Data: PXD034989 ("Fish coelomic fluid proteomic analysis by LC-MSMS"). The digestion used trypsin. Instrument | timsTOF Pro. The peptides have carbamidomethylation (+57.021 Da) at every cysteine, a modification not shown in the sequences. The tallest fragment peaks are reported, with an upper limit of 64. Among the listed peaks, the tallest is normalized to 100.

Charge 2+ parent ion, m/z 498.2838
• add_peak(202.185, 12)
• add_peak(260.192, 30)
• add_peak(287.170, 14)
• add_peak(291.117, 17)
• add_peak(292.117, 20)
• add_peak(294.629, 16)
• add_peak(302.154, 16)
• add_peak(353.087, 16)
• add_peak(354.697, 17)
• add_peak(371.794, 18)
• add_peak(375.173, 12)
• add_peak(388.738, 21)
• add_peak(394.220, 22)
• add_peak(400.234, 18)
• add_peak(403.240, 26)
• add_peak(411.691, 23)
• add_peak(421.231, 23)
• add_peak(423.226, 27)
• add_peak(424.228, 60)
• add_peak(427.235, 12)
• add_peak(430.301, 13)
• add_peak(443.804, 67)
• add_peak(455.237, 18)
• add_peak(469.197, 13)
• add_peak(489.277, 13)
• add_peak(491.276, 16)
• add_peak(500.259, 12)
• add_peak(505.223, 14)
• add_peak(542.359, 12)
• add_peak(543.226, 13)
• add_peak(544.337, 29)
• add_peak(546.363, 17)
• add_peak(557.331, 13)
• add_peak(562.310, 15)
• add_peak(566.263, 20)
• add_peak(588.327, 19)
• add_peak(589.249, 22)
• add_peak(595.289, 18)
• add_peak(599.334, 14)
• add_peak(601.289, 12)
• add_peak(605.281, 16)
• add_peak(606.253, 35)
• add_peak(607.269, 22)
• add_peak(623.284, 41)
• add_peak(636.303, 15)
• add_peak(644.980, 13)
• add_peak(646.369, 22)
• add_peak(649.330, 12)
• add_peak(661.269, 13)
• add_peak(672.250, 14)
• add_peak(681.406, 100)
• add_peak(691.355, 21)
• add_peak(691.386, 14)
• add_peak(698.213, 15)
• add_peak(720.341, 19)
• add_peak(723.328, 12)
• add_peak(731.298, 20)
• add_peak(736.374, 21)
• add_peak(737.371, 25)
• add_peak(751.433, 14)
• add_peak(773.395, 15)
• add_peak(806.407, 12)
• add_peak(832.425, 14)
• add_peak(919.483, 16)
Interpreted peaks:
y2: 260.192
a3: 287.170
y4: 430.301
parent-H2O^2+: 489.277
y5: 544.337
b5: 566.263
a6: 595.289
b6-H2O: 605.281
b6-NH3: 606.253
b6: 623.284
y6: 681.406
b7: 736.374
b8-NH3: 832.425
ID: SNIHNGLLK, probability 99%
Error: -2.9 ppm; Bond coverage: 5 of 8; Protein: Fetuin B (fetub, A0A6P6J0I6); Position in protein: 456-464; Neutral mass: 994.553 Da